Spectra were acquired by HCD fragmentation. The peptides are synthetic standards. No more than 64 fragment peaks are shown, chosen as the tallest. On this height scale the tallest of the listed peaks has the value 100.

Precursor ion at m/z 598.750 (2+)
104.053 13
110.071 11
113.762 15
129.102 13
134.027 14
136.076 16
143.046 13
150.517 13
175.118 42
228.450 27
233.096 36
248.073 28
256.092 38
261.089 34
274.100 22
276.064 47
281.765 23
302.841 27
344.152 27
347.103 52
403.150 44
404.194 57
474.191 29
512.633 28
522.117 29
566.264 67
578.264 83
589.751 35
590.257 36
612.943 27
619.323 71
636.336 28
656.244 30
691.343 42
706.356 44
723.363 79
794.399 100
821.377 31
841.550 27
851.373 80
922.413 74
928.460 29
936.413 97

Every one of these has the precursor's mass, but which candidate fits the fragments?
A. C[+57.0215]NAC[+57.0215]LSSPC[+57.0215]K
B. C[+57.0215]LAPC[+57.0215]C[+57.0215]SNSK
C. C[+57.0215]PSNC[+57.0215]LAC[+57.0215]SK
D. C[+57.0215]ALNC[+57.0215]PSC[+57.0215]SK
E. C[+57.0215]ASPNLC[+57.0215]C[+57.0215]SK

Answer: A

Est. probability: 90%
Peaks accounted for: y1-H2O at 129.10 | y3 at 404.19 | y5 at 578.26 | prec-H2O++ at 589.75 | prec-H2O++ iso1 at 590.26 | y6 at 691.34 | y7 at 851.37 | y8 at 922.41